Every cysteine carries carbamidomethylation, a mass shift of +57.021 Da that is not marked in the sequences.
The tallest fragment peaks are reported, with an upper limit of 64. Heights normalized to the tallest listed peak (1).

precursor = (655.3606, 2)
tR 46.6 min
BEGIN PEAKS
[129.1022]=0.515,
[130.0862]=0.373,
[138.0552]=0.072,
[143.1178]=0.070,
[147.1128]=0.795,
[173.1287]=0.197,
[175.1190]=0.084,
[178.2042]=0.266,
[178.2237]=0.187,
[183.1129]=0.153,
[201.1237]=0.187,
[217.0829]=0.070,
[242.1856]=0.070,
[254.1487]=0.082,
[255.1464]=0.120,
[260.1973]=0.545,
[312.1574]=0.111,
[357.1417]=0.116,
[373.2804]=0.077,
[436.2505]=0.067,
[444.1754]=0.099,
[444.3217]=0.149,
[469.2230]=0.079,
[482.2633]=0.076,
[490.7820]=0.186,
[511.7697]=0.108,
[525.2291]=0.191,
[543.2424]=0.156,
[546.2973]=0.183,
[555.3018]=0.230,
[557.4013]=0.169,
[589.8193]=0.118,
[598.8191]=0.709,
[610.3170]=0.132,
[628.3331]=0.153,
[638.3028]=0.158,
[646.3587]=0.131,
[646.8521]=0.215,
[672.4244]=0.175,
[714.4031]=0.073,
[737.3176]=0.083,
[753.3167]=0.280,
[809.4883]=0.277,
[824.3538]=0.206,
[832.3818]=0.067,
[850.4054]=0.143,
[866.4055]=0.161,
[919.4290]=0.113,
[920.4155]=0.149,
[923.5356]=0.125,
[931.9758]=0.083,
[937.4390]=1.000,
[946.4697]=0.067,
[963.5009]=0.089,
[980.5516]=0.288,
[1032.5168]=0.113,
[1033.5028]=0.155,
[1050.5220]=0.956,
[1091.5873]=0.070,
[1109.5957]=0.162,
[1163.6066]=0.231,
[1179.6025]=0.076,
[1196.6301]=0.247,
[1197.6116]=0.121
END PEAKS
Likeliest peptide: ISEGNHDIALIK, 0.99
Theoretical neutral mass: 1308.7038 Da | Mass error: +2.2 ppm | Bond coverage: 11 of 11 | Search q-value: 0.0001
Identified fragments: y1 147.1128, y2 260.1973, y3 373.2804, y4 444.3217, y5 557.4013, y6 672.4244, y7 809.4883, y8 923.5356, y9 980.5516, y9^2+ 490.7820, y10 1109.5957, y10^2+ 555.3018, y11 1196.6301, y11^2+ 598.8191, b2 201.1237, b7 753.3167, b8 866.4055, b9 937.4390, b9^2+ 469.2230, b10 1050.5220, b11 1163.6066, y1-H2O 129.1022, y1-NH3 130.0862, y2-H2O 242.1856, y9-NH3^2+ 482.2633, y10-H2O 1091.5873, y10-H2O^2+ 546.2973, y11-NH3 1179.6025, b2-H2O 183.1129, b3-H2O 312.1574, b9-H2O 919.4290, b9-NH3 920.4155, b10-H2O 1032.5168, b10-NH3 1033.5028, a2 173.1287, parent-H2O^2+ 646.3587, parent-NH3^2+ 646.8521, internal SE 217.0829

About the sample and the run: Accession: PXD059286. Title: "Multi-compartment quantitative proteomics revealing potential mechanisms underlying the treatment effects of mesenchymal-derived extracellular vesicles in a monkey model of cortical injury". Sample origin: Macaca mulatta. The protease used was trypsin. Instrument: Orbitrap Fusion Lumos (fragmentation by HCD).